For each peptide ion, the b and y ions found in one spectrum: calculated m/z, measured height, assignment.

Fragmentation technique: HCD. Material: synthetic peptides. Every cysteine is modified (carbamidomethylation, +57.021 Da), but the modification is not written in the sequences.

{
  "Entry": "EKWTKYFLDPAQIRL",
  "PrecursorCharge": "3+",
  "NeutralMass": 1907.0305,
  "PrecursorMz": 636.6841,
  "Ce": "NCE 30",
  "mass_to_charge": [132.102, 258.145, 288.203, 349.221, 401.287, 406.735, 444.224, 529.346, 545.272, 600.383, 606.308, 618.343, 673.367, 682.390, 697.436, 732.914, 812.462, 825.954, 836.430, 925.547, 983.499, 1072.615, 1096.583, 1211.609, 1235.678],
  "intensity": [200, 400, 400, 5298, 700, 500, 700, 1700, 300, 1801, 600, 300, 200, 600, 10000, 500, 2300, 1100, 200, 700, 200, 600, 200, 300, 400],
  "assignment": ["y1", "b2", "y2", "y6²⁺", "y3", "y7²⁺", "b3", "y4", "b4", "y5", "b9²⁺", "y10²⁺", "b5", "y11²⁺", "y6", "y12²⁺", "y7", "y13²⁺", "b6", "y8", "b7", "y9", "b8", "b9", "y10"]
}

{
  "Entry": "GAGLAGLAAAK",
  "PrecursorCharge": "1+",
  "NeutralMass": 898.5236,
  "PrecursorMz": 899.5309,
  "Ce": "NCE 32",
  "mass_to_charge": [147.113, 186.087, 218.150, 289.187, 299.171, 360.224, 370.208, 427.230, 473.308, 530.330, 540.314, 601.367, 611.351, 682.388, 714.451, 753.425, 771.472],
  "intensity": [1400, 800, 2000, 3601, 2700, 10000, 3401, 3101, 2400, 7500, 3101, 4399, 4800, 3899, 500, 1899, 2200],
  "assignment": ["y1", "b3", "y2", "y3", "b4", "y4", "b5", "b6", "y5", "y6", "b7", "y7", "b8", "b9", "y8", "b10", "y9"]
}

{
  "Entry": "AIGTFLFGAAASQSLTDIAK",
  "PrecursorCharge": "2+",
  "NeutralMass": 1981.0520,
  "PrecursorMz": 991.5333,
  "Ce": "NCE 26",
  "mass_to_charge": [147.113, 185.128, 218.150, 242.150, 331.234, 343.198, 446.261, 490.266, 547.309, 603.350, 660.393, 690.362, 746.904, 747.425, 750.419, 807.440, 820.438, 875.483, 878.477, 899.473, 949.514, 962.515, 1020.551, 1033.552, 1104.589, 1107.583, 1175.627, 1232.648, 1235.642, 1379.717, 1492.801, 1639.869, 1651.833, 1797.938],
  "intensity": [500, 800, 1400, 300, 700, 1100, 1000, 3101, 1500, 1600, 500, 400, 200, 2000, 1200, 400, 200, 1100, 1100, 200, 900, 3799, 500, 4700, 5298, 200, 2500, 10000, 100, 7100, 2600, 800, 100, 200],
  "assignment": ["y1", "b2", "y2", "b3", "y3", "b4", "y4", "b5", "y5", "b6", "y6", "y14²⁺", "y15²⁺", "y7", "b7", "b8", "y16²⁺", "y8", "b9", "y18²⁺", "b10", "y9", "b11", "y10", "y11", "b12", "y12", "y13", "b13", "y14", "y15", "y16", "b17", "y18"]
}

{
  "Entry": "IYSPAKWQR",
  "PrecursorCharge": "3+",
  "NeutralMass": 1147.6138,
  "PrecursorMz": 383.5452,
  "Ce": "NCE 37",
  "mass_to_charge": [175.119, 277.155, 303.178, 309.180, 344.698, 393.224, 436.741, 489.257, 617.352, 688.389, 785.442, 872.474],
  "intensity": [3601, 400, 1500, 900, 700, 3601, 700, 7500, 6499, 10000, 4700, 800],
  "assignment": ["y1", "b2", "y2", "y4²⁺", "y5²⁺", "y6²⁺", "y7²⁺", "y3", "y4", "y5", "y6", "y7"]
}

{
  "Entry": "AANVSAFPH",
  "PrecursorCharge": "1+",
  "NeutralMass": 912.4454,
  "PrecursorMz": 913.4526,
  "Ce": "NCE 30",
  "mass_to_charge": [156.077, 253.130, 257.124, 400.198, 471.235, 514.262, 661.330],
  "intensity": [2700, 10000, 1300, 2000, 800, 1100, 1700],
  "assignment": ["y1", "y2", "b3", "y3", "y4", "b6", "b7"]
}